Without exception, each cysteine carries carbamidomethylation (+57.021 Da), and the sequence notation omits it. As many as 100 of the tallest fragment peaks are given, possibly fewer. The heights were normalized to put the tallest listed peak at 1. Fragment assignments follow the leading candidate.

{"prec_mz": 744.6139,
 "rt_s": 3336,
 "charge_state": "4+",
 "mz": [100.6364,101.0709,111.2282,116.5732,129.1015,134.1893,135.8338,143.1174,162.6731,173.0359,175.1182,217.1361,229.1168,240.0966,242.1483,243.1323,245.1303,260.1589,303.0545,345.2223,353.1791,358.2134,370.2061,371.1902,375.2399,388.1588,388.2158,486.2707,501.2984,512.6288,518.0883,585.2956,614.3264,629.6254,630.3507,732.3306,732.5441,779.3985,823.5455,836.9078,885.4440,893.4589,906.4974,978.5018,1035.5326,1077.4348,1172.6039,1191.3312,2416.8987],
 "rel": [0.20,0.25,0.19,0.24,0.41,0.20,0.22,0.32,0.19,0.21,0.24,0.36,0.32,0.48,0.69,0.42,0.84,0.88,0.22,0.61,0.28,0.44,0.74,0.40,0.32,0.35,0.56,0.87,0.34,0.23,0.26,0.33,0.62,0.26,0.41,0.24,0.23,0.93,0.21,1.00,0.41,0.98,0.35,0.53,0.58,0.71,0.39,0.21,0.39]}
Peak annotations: 101.0709 Imm-Q | 175.1182 y1 | 345.2223 y3 | 585.2956 b5 | 630.3507 y6 | 732.3306 b6 | 779.3985 y14^2+ | 836.9078 y15^2+ | 893.4589 y16^2+ | 906.4974 y8 | 978.5018 y18^2+ | 1035.5326 y9 | 1077.4348 b9 | 1172.6039 y10
Sequence: KAEQQM(+15.99)CQGILDGTLNHEYLGIDGLR
Estimated confidence: very strong
Modifications: oxidation on M6
Formula: C125H203N37O43S2
Calculated monoisotopic mass: 2974.4277 Da
Mass error: -0.4 ppm
Explained intensity: 36%
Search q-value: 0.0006
Protein match: Aspartate aminotransferase (LOC116291719, A0A6P8HQA5)

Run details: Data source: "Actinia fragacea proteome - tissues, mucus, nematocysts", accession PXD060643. The biological material was derived from Actinia fragacea. Sample conditions: extract: SDT buffer protein extract, trypsin digest. Digestion: trypsin. The peptides were measured on Q Exactive HF.